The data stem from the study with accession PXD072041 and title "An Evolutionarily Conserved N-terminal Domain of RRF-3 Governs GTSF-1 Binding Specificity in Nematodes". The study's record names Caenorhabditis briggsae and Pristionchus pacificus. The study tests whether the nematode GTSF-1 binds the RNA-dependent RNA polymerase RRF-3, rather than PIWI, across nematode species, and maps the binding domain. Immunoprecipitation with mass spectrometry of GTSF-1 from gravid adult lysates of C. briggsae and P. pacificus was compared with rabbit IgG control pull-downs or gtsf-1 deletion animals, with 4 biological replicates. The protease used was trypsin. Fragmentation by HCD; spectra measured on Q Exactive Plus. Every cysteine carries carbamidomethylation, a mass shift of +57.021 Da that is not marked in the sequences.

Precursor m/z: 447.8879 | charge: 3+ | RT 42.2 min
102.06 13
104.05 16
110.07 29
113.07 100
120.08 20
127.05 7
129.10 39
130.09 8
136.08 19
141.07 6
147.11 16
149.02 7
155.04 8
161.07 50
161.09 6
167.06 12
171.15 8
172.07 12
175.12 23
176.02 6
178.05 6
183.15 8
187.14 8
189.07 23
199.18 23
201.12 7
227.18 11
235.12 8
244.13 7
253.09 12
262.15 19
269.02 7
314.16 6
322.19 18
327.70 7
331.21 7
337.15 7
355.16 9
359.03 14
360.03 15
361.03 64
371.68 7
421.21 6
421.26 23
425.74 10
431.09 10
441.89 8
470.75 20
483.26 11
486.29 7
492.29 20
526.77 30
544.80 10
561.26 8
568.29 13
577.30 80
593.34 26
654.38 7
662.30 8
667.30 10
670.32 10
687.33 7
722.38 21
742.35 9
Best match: GMTSDKETAVFR (confidence 99%)
Molecular formula: C56H92N16O20S
Share of listed intensity explained: 39%
Bonds covered: 10 of 11
Protein: glucuronosyltransferase (WBGene00095318, A0A2A6C3F5)
Measured neutral mass: 1340.642 Da
Order taken from the database: G1-M2
Annotation:
175.12  y(1)+
322.19  y(2)+
421.26  y(3)+
492.29  y(4)+
593.34  y(5)+
722.38  y(6)+
425.74  y(7)++
483.26  y(8)++
526.77  y(9)++
577.30  y(10)++
189.07  b(2)+
568.29  y(10)-H2O++
161.07  a(2)+
441.89  precursor-H2O+++
102.06  Imm-E
104.05  Imm-M
120.08  Imm-F